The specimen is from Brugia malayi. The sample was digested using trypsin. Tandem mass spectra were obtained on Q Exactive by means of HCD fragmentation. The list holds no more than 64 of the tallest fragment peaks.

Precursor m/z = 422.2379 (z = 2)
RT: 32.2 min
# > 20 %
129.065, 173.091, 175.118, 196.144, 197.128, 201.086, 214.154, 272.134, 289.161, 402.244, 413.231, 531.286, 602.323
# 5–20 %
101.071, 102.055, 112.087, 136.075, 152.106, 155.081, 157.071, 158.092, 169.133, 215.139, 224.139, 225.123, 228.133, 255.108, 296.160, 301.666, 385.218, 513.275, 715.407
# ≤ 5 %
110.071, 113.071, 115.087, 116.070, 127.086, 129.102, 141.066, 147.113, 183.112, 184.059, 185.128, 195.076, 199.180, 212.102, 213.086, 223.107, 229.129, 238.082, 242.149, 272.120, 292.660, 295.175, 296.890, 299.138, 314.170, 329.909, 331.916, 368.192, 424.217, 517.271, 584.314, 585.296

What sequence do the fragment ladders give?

The precursor m/z of 422.2379 at charge 2+ translates to a neutral mass of 842.461 Da.

Starting from water plus a proton (19.018), the y series reads from the C-terminus:
y1 175.118: +156.100 = R
y2 289.161: +114.043 = N
y3 402.244: +113.083 = L/I
y4 531.286: +129.042 = E
y5 602.323: +71.037 = A
y6 715.407: +113.084 = L/I
MH+ exceeds the last y ion by 128.06, corresponding to Q

The peptide matched here is QIAELNR; its mass is calculated as 842.461 Da. The mass differences alone cannot distinguish L from I.

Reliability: 99%
Assigned peaks: 101.071 [a1]; 102.055 [imm. E]; 112.087 [imm. R-NH3]; 158.092 [y1-NH3]; 173.091 [int. AE-CO]; 175.118 [y1]; 185.128 [int. IA]; 201.086 [int. AE]; 214.154 [a2]; 224.139 [b2-H2O]; 225.123 [b2-NH3]; 228.133 [int. LN]; 242.149 [b2]; 272.134 [y2-NH3]; 289.161 [y2]; 292.660 [y5-H2O^2]; 295.175 [b3-H2O]; 296.160 [b3-NH3]; 301.666 [y5^2]; 314.170 [int. IAE]; 385.218 [y3-NH3]; 402.244 [y3]; 413.231 [precursor-H2O^2]; 424.217 [b4-H2O]; 513.275 [y4-H2O]; 531.286 [y4]; 584.314 [y5-H2O]; 585.296 [y5-NH3]; 602.323 [y5]; 715.407 [y6]